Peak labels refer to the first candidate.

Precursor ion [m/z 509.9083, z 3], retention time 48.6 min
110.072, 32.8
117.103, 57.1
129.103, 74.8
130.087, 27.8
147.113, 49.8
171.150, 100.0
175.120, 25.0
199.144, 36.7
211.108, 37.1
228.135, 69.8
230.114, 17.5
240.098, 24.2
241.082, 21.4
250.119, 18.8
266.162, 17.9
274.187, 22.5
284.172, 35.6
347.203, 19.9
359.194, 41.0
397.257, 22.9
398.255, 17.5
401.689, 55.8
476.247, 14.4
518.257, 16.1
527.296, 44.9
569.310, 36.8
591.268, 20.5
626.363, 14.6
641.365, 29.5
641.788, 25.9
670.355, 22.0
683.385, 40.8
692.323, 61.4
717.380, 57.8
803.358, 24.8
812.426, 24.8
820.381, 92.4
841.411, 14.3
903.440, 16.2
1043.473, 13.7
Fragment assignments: y1 147.11, y2 284.17, y3 397.26, y5 569.31, y6 670.36, y8 841.41, y10 1043.47, b2 228.14, y1-H2O 129.10, y1-NH3 130.09, y2-H2O 266.16, y12-H2O^2 641.79, b2-NH3 211.11, imm H 110.07
Plausible peptides:
1. VQQEDSGNTGDIHK: 99%
Formula: C61H98N20O26
Calculated mass: 1526.6961 Da
Precursor error: +4.5 ppm
Explained intensity: 34%
Cleavages seen: 8 of 13
Source protein: Protein TASOR (Tasor, Q69ZR9)
Protein's organism: Mus musculus
Measured neutral mass: 1526.703 Da
Residues the ladder does not order: V1-Q2, Q3-E4, D5-S6, G7-N8, G10-D11
Likely also present: VVQTDETAR (2+, m/z 509.76): y1 175.12, b2 199.14, y3 347.20, y4 476.25, y6 692.32, y7 820.38

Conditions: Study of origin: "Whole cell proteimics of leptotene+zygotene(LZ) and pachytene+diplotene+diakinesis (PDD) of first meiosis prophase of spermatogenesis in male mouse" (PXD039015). This one is from Mus musculus. Protease: trypsin. Peptides were fragmented with HCD and the spectra were recorded on Q Exactive Plus.